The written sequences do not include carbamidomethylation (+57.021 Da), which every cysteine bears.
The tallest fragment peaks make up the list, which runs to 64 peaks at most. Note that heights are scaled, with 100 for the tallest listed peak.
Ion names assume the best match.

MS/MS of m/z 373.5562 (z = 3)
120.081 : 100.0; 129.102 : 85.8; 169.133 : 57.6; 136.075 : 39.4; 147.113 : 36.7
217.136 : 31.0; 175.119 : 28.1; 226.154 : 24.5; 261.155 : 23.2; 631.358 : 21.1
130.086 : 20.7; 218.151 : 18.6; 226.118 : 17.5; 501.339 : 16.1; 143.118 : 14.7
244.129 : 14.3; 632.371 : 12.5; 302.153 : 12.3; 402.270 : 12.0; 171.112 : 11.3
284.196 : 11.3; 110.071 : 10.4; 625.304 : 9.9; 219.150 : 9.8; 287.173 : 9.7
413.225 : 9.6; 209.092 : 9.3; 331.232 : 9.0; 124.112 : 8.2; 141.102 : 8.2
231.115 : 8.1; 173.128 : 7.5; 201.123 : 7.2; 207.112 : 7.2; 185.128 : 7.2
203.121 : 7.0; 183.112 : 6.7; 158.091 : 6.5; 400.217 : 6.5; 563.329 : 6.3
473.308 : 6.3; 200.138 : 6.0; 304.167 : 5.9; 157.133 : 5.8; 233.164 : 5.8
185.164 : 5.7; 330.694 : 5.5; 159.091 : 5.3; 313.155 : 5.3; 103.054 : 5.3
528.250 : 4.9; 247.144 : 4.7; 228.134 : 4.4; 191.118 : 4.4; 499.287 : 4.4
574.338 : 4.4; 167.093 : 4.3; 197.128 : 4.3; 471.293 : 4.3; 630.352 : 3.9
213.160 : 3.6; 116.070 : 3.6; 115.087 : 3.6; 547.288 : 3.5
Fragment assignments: 147.113 y1 +K | 261.155 y2 +N | 473.308 y4 +VL | 400.217 b4 | 499.287 b5 +V | 129.102 y1-H2O | 130.086 y1-NH3 | 244.129 y2-NH3 | 471.293 a5 | 304.167 internal GVF | 120.081 imm. F
Possible sequences: {"VDKGVFVLNK": "99%"}
Precursor error: -2.5 ppm
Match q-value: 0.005
Measured neutral mass: 1117.647 Da

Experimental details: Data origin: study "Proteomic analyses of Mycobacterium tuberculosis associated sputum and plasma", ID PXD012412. Organisms in this study: Mycobacterium tuberculosis and Homo sapiens. Experimental condition: extract: FASP tryptic digest. The protease used was trypsin. Acquisition: HCD on Q Exactive.